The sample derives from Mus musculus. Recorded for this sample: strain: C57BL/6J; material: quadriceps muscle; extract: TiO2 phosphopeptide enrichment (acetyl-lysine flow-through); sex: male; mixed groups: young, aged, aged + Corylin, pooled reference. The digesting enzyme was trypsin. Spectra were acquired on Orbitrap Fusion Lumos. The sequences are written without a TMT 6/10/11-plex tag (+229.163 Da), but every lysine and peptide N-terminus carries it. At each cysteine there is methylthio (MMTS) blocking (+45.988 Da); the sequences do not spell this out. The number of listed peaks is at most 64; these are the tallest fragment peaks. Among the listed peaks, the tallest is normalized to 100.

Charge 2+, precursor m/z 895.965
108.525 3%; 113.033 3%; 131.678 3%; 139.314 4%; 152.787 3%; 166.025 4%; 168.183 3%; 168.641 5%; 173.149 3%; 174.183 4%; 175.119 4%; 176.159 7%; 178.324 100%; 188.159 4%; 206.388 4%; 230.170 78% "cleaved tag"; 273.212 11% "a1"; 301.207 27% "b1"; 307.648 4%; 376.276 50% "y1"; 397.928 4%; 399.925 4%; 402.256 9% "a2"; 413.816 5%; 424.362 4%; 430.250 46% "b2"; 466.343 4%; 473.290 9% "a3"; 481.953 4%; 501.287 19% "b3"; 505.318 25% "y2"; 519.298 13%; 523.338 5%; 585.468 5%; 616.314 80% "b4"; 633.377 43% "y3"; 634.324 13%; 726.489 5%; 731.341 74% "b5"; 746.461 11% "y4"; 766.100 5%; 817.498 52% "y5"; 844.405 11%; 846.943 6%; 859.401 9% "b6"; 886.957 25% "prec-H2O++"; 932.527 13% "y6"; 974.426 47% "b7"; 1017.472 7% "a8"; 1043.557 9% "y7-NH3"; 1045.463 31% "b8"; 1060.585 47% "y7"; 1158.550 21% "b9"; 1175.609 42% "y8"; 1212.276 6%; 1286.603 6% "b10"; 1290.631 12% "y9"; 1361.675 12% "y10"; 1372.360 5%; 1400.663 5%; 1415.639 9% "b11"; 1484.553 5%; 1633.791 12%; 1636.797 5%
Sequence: AEAN(+0.98)DQDAIQEK, probability 99%
Modifications: deamidation on N4
Elemental formula: C69[13C]8H125N17[15N]2O29
Theoretical neutral mass: 1789.9100 Da
Share of listed intensity explained: 74%
Cleavages seen: 11 of 11
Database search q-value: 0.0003
Taxon: Mus musculus
Order not shown by the fragments: none